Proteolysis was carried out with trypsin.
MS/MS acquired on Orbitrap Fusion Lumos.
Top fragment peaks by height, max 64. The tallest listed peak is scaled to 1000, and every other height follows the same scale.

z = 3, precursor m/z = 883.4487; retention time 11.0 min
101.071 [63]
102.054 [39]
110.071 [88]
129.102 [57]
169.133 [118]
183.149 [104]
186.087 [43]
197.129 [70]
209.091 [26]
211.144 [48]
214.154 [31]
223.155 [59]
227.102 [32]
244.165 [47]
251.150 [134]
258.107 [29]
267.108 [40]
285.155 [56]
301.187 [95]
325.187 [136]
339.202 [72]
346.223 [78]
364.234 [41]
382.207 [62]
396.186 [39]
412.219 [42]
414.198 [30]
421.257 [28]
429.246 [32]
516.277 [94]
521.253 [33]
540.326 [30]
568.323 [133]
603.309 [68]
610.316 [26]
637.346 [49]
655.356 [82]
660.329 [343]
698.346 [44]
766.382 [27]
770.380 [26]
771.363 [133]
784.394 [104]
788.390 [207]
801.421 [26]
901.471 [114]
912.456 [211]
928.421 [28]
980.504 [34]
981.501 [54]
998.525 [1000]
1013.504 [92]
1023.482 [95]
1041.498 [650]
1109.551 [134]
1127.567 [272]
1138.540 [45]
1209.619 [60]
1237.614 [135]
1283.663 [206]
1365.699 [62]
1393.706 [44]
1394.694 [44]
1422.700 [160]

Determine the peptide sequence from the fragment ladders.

The precursor has m/z 883.4487 and charge 3+, which gives a neutral mass of 2647.324 Da.

y series, read from the C-terminus, starting from water plus a proton (19.018):
y2 244.165: +225.147 = possibly K + P
y3 301.187: +57.022 = G
y4 429.246: +128.059 = Q
y5 516.277: +87.031 = S
y6 603.309: +87.032 = S
y7 660.329: +57.020 = G
y8 788.390: +128.061 = Q
y9 901.471: +113.081 = L/I
y10 998.525: +97.054 = P
y11 1127.567: +129.042 = E
y 1283.663: +156.096 = possibly R, or G + V
Delta (MH+ - last y): 1364.67 = a gap, not read here

b ladder, read from the N-terminal end, beginning with a proton (1.007):
b2 251.150: +250.143 = possibly H + L/I
b3 364.234: +113.084 = L/I
b4 421.257: +57.023 = G
b5 568.323: +147.066 = F
b6 655.356: +87.033 = S
b7 784.394: +129.038 = E
b8 912.456: +128.062 = Q
b9 1041.498: +129.042 = E
b11 1237.614: +196.116 = possibly P + V
b13 1422.700: +185.086 = possibly A + N, or G + Q

Given the precursor mass, the b ion at 1237.614 and the y ion at 1283.663 break bonds that are 128.06 apart: Q
Given the precursor mass, the b ion at 1422.700 and the y ion at 1283.663 break bonds that are 57.02 apart: G
Given the precursor mass, the b ion at 1422.700 and the y ion at 1127.567 break bonds that are 99.07 apart: V

Together the steps give [gap 250.143]LGFSEQE[gap 196.116]QGVEPLQGSSQG[gap 225.147], with each open stretch written as its mass. Leu and Ile weigh the same, so both are written L.

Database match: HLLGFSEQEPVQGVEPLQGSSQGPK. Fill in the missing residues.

250.143 Da is HL, whose residues add up to 250.143.
196.116 Da is PV, whose residues add up to 196.121.
225.147 Da is PK, whose residues add up to 225.148.
Peptide mass: 2647.324 Da (calculated).

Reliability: confident
Fragment matches:
244.165	y2
301.187	y3
429.246	y4
516.277	y5
603.309	y6
660.329	y7
788.390	y8
901.471	y9
998.525	y10
1127.567	y11
1283.663	y13
251.150	b2
364.234	b3
421.257	b4
568.323	b5
655.356	b6
784.394	b7
912.456	b8
1041.498	b9
521.253	b9++
1237.614	b11
1422.700	b13
129.102	y1-H2O
412.219	y4-NH3
770.380	y8-H2O
771.363	y8-NH3
981.501	y10-NH3
1109.551	y11-H2O
1209.619	y12-NH3
1393.706	y14-H2O
1394.694	y14-NH3
346.223	b3-H2O
637.346	b6-H2O
766.382	b7-H2O
1023.482	b9-H2O
223.155	a2
540.326	a5
1013.504	a9
169.133	internal PV-CO
183.149	internal PL-CO
186.087	internal QG
197.129	internal PV
209.091	internal EP-H2O
211.144	internal PL
227.102	internal EP
258.107	internal EQ
285.155	internal VQG
325.187	internal PVQ
339.202	internal PLQ
382.207	internal PVQG
414.198	internal QGVE
610.316	internal PVQGVE
101.071	immonium Q
102.054	immonium E
110.071	immonium H